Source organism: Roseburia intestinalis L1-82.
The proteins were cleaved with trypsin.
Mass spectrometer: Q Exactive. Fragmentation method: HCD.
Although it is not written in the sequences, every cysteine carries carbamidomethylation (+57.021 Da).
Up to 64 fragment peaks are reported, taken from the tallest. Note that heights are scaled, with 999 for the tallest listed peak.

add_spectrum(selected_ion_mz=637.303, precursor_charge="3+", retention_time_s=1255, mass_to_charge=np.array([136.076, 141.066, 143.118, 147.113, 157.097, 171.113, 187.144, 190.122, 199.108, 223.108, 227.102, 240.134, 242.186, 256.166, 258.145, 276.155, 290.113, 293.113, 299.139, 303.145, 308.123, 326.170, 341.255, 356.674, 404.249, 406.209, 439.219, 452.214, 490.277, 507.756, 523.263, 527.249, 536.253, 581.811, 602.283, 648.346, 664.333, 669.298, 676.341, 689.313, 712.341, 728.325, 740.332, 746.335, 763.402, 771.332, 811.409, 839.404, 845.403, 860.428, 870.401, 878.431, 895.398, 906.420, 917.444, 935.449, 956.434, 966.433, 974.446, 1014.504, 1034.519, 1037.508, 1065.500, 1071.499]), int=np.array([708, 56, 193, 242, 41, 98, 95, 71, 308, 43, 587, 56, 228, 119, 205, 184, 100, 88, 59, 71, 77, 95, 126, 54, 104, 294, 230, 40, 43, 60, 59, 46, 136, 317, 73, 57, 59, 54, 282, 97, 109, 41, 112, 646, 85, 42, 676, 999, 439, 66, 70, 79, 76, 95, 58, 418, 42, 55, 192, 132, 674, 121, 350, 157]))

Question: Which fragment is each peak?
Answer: y1 +K (147.113) | y2 +E (276.155) | y3 +Y (439.219) | y4 +Y (602.283) | y5 +S (689.313) | y6 +G (746.335) | y7 +V (845.403) | y8 +E (974.446) | y9 +P (1071.499) | y9(2+) (536.253) | y14(2+) (870.401) | b2 +VA (171.113) | b4 +YR (490.277) | b6 +EG (676.341) | b7 +Y (839.404) | b9 +PE (1065.500) | y2-H2O (258.145) | y6-H2O (728.325) | y8-H2O (956.434) | y9-H2O(2+) (527.249) | a2 (143.118) | a6 (648.346) | a7 (811.409) | a9 (1037.508) | int. VG (157.097) | int. PE-CO (199.108) | int. PE (227.102) | int. GSY-H2O (290.113) | int. YE (293.113) | int. GSY (308.123) | int. PEV (326.170) | immonium Y (136.076)

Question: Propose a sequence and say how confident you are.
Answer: VAYREGYPEVGSYYEK (0.99)

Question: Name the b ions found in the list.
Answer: b2, b4, b6, b7 and b9.